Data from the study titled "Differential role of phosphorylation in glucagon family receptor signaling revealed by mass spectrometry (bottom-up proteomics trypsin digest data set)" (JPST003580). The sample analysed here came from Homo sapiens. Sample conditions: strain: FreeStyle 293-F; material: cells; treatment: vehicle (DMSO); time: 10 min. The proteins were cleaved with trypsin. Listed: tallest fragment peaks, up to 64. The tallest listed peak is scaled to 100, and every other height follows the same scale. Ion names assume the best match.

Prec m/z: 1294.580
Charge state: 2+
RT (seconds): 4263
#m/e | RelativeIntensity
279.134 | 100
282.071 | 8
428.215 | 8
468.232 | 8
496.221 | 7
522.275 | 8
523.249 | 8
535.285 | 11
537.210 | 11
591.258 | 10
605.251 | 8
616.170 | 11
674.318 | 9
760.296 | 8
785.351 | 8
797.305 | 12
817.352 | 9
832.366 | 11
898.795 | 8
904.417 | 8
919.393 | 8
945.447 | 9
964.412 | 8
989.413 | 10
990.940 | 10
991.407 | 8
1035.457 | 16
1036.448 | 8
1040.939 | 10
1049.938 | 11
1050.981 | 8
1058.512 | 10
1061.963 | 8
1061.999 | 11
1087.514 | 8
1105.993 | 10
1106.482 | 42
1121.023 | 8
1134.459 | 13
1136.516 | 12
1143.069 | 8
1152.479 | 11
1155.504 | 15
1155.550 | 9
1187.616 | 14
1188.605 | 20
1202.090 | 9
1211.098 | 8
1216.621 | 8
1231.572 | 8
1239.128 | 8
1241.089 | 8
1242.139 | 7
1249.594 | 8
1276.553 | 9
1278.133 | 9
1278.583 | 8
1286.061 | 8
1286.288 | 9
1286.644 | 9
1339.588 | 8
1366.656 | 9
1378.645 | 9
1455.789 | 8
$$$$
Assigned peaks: 279.134 y2 +PY; 1339.588 y11; 428.215 b4; 817.352 b8; 964.412 b9 +F; 1035.457 b10 +A; 1136.516 b11 +T; 1249.594 b12 +L; 1378.645 b13 +E; 1231.572 b12-H2O; 1286.061 precursor-NH3 2+
Candidate: VQEAAC(cam)SAFATLEEEAC(cam)TELVPY
How sure: 0.90
Lower-ranked matches: none
Mods: carbamidomethylation on C6 and carbamidomethylation on C17 | Chemical formula: C111H170N26O41S2 | Monoisotopic mass: 2587.1458 Da | Explained intensity: 27% | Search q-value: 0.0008 | Measured neutral mass: 2587.145 Da | Residues whose order the peaks leave open: V1-A4, A5-A8, E14-V21, P22-Y23